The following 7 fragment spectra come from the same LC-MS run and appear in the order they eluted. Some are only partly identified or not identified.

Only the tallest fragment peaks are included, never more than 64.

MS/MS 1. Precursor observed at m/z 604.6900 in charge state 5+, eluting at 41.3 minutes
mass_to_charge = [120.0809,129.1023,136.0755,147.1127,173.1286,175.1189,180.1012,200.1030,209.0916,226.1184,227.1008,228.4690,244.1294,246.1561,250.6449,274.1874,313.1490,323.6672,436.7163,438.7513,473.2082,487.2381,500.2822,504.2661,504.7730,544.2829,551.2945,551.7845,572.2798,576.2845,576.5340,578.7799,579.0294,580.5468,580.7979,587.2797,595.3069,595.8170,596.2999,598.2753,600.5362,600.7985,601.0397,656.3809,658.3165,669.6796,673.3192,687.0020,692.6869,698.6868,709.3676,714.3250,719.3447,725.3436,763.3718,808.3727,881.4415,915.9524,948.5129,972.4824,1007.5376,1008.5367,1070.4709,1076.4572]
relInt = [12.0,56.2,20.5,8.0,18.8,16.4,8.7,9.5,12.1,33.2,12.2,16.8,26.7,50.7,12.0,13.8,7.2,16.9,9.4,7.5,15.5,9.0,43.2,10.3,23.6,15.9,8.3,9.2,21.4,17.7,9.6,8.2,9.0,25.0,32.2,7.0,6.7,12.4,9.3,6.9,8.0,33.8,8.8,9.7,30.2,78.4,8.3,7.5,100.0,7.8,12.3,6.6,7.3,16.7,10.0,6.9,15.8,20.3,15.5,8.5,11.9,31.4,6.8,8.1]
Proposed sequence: RGDGSVPEYDPSSDRHGPATGPQGVPEVR, 0.90
Calculated monoisotopic mass: 3018.4180 Da
Mass error: -1.4 ppm
Bond coverage: 8 of 28
Source protein: Membrane-associated guanylate kinase, WW and PDZ domain-containing protein 1 (MAGI1, Q96QZ7)
Peaks accounted for:
* 175.1189 = y1
* 274.1874 = y2
* 500.2822 = y4
* 250.6449 = y4++
* 656.3809 = y6
* 972.4824 = y19++
* 687.0020 = y20+++
* 473.2082 = b5
* 572.2798 = b6
* 1076.4572 = b10
* 595.8170 = y12-NH3++
* 544.2829 = a6
* 136.0755 = immonium Y

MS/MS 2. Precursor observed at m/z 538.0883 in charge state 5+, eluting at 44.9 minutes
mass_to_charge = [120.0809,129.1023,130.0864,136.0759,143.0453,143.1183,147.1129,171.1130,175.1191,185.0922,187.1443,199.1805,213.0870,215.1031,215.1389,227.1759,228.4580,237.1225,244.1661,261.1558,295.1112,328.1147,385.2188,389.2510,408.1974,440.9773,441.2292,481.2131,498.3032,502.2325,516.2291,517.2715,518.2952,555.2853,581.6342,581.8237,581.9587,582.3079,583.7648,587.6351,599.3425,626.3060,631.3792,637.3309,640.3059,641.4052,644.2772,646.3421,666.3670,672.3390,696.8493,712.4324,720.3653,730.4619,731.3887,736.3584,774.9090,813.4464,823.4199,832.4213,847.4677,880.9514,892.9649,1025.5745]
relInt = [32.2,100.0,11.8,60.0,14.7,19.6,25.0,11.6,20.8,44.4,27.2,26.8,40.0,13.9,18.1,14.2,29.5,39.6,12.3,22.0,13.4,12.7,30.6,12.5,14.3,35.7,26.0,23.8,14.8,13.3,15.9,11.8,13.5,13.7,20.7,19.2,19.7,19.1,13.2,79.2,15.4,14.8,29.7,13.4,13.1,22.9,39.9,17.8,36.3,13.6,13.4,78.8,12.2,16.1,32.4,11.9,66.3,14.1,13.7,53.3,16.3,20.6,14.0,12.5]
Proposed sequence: LTLKGGAAVDPDSGLEHSAHVLEKGGK, 0.99
Calculated monoisotopic mass: 2685.4086 Da
Mass error: -1.3 ppm
Bond coverage: 15 of 26
Source protein: Poly [ADP-ribose] polymerase 1 (PARP1, P09874)
Peaks accounted for:
* 147.1129 = y1
* 261.1558 = y3
* 389.2510 = y4
* 518.2952 = y5
* 631.3792 = y6
* 1025.5745 = y10
* 581.8237 = y11++
* 646.3421 = y12++
* 731.3887 = y14++
* 774.9090 = y15++
* 832.4213 = y16++
* 555.2853 = y16+++
* 880.9514 = y17++
* 587.6351 = y17+++
* 215.1389 = b2
* 641.4052 = b7
* 712.4324 = b8
* 129.1023 = y1-H2O
* 130.0864 = y1-NH3
* 637.3309 = y12-H2O++
* 823.4199 = y16-H2O++
* 187.1443 = a2
* 328.1147 = int DPD

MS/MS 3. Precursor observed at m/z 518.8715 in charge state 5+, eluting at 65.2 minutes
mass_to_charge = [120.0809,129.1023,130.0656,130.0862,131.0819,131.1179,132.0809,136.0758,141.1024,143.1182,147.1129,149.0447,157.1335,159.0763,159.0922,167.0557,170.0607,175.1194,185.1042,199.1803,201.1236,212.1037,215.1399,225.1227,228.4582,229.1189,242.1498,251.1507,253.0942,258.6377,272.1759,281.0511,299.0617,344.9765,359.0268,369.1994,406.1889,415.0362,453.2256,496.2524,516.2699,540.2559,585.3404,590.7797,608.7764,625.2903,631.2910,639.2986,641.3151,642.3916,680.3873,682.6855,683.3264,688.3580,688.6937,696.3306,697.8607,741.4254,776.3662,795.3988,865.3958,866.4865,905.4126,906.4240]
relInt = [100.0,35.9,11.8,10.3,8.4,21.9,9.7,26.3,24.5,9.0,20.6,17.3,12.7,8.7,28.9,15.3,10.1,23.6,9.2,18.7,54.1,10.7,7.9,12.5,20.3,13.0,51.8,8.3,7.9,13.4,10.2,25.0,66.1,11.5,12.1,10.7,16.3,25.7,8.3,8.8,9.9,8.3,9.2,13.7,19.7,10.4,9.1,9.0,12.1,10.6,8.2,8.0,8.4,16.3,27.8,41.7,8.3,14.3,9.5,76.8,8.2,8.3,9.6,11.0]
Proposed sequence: LWDIPNSKEILTFKEHSDYVR, 0.90
Calculated monoisotopic mass: 2589.3227 Da
Mass error: -0.6 ppm
Bond coverage: 8 of 20
Source protein: U3 small nucleolar RNA-associated protein 15 homolog (UTP15, Q8TED0)
Peaks accounted for:
* 175.1194 = y1
* 639.2986 = y5
* 776.3662 = y6
* 905.4126 = y7
* 641.3151 = y10++
* 697.8607 = y11++
* 688.3580 = y17+++
* 496.2524 = y20^5
* 272.1759 = a2
* 120.0809 = immonium F
* 136.0758 = immonium Y
* 159.0922 = immonium W
* 688.6937 = y17+++ M+1
* 906.4240 = y7 M+1

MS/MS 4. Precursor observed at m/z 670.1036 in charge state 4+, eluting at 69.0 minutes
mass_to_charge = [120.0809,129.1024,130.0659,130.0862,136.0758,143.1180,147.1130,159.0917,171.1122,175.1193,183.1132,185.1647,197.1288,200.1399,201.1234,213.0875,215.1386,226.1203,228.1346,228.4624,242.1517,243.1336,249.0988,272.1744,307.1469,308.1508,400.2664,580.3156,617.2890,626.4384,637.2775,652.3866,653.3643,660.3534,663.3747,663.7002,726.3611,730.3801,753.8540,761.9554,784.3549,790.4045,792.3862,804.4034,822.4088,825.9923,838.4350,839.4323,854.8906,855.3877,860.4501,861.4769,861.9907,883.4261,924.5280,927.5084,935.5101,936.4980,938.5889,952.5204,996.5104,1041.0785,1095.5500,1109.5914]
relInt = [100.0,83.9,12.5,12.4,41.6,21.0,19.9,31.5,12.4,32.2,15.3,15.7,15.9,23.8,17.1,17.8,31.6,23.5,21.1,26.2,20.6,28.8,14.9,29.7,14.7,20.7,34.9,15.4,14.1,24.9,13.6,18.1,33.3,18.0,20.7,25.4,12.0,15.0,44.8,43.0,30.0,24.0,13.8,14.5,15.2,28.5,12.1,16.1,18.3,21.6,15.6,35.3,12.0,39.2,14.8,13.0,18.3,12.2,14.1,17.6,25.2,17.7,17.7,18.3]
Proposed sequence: QIQREPSLPQYEVLIVDEVHER, 0.90
Calculated monoisotopic mass: 2676.3871 Da
Mass error: -0.7 ppm
Bond coverage: 8 of 21
Source protein: Probable ATP-dependent RNA helicase DHX34 (DHX34, Q14147)
Peaks accounted for:
* 175.1193 = y1
* 784.3549 = y6
* 883.4261 = y7
* 996.5104 = y8
* 1109.5914 = y9
* 242.1517 = b2
* 839.4323 = b7
* 952.5204 = b8
* 660.3534 = y11-H2O++
* 822.4088 = b7-NH3
* 935.5101 = b8-NH3
* 580.3156 = b10-H2O++
* 726.3611 = b12-H2O++
* 924.5280 = a8
* 617.2890 = int PQYEV
* 730.3801 = int PQYEVL
* 136.0758 = immonium Y

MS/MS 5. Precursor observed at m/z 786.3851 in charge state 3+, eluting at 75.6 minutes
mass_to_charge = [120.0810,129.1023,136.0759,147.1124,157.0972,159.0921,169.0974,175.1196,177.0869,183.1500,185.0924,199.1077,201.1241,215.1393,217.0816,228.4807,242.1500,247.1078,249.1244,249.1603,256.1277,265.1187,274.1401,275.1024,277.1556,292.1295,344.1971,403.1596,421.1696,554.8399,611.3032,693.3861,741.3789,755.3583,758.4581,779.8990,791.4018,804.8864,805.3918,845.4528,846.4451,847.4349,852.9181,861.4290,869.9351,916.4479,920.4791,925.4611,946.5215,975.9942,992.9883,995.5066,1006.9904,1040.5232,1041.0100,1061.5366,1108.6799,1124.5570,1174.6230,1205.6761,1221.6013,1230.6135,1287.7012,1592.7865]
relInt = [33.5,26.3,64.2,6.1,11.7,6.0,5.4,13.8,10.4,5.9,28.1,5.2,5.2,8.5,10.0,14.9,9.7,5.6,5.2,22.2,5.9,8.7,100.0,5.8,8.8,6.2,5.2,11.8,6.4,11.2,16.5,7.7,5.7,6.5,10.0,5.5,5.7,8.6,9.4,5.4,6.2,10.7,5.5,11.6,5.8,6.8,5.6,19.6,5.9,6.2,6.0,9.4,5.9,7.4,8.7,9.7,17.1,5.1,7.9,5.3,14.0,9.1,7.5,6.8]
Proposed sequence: EYQAKENDFDRLVLQYAPSA, 0.90
Calculated monoisotopic mass: 2356.1335 Da
Mass error: -0.0 ppm
Bond coverage: 8 of 19
Source protein: Coatomer subunit epsilon (COPE, O14579)
Peaks accounted for:
* 177.0869 = y2
* 274.1401 = y3
* 421.1696 = b3
* 755.3583 = b12++
* 804.8864 = b13++
* 861.4290 = b14++
* 925.4611 = b15++
* 1006.9904 = b16++
* 256.1277 = y3-H2O
* 275.1024 = b2-H2O
* 403.1596 = b3-H2O
* 852.9181 = b14-NH3++
* 916.4479 = b15-H2O++
* 265.1187 = a2
* 157.0972 = int PS-CO
* 169.0974 = int AP
* 185.0924 = int PS
* 242.1500 = int LQ
* 292.1295 = int YQ
* 120.0810 = immonium F
* 136.0759 = immonium Y
* 805.3918 = b13++ M+1

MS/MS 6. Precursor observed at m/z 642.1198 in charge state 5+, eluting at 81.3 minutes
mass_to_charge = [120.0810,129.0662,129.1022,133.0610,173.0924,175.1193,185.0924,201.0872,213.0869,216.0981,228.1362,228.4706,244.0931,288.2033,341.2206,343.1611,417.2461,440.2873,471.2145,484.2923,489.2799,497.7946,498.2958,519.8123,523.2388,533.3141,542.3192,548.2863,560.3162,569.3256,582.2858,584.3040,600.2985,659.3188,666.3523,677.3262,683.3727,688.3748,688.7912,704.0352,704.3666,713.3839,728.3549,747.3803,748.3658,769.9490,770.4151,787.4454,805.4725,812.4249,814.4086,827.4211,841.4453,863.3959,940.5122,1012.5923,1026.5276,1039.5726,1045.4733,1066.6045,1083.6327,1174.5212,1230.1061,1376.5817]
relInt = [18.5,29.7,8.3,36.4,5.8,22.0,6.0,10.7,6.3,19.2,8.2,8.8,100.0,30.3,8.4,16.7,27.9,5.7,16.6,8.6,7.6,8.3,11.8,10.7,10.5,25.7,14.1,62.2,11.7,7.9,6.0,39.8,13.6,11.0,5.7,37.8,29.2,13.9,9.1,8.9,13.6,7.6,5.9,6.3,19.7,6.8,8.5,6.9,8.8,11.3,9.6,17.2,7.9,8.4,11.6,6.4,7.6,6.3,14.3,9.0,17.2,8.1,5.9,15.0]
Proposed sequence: QEKRPLFLAPDFDRWLDESDAEMELR, 0.90
Calculated monoisotopic mass: 3205.5502 Da
Mass error: +3.9 ppm
Bond coverage: 9 of 25
Source protein: Very-long-chain (3R)-3-hydroxyacyl-CoA dehydratase 3 (HACD3, Q9P035)
Peaks accounted for:
* 175.1193 = y1
* 288.2033 = y2
* 417.2461 = y3
* 548.2863 = y4
* 677.3262 = y5
* 748.3658 = y6
* 863.3959 = y7
* 1012.5923 = b8
* 1083.6327 = b9
* 542.3192 = b9++
* 1230.1061 = b20++
* 659.3188 = y5-H2O
* 185.0924 = b3-NH3++
* 497.7946 = b8-H2O++
* 1066.6045 = b9-NH3
* 533.3141 = b9-H2O++
* 713.3839 = b12-NH3++
* 120.0810 = immonium F

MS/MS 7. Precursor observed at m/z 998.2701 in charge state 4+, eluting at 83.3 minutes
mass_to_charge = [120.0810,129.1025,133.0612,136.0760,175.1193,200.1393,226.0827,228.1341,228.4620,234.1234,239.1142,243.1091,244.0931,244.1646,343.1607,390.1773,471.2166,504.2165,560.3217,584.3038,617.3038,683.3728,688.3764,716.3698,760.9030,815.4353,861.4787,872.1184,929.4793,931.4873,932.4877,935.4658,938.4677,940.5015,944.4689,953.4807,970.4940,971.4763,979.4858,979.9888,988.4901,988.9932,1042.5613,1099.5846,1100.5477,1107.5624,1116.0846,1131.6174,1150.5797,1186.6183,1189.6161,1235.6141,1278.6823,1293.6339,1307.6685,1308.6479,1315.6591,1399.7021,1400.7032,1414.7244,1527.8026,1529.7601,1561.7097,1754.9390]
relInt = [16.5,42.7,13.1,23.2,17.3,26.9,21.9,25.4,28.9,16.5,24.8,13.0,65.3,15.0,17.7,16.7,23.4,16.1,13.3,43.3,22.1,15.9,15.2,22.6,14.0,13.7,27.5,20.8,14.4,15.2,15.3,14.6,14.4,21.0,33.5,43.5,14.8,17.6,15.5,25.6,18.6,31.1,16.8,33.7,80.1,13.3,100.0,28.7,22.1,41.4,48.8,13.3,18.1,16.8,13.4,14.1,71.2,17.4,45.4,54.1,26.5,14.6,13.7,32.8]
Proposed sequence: KEIIQDVTLHDLDVANARPQGGQDILSMMGQLMKPK, 0.60; or another sequence or form, 0.40
Peaks accounted for:
* 244.1646 = y2
* 932.4877 = y8
* 1150.5797 = y10
* 931.4873 = y17++
* 979.9888 = y18++
* 938.4677 = y26+++
* 760.9030 = b13++
* 1307.6685 = b24++
* 872.1184 = b24+++
* 1529.7601 = b28++
* 129.1025 = y1-H2O
* 971.4763 = y18-NH3++
* 929.4793 = b17-H2O++

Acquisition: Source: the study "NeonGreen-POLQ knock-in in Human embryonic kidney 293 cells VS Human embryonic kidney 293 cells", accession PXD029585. organism=Homo sapiens. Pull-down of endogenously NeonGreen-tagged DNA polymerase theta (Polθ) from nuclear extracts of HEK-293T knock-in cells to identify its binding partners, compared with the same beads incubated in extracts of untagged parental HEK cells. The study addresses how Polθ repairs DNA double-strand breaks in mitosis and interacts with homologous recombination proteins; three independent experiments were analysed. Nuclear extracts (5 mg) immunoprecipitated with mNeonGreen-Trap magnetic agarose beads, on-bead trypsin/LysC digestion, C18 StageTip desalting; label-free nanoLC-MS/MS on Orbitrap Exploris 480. Conditions of this sample: strain: HEK-293T; material: nuclear extract; extract: mNeonGreen-Trap immunoprecipitation. Protein cleavage by trypsin. Mass spectrometer Orbitrap Exploris 480, fragmentation HCD.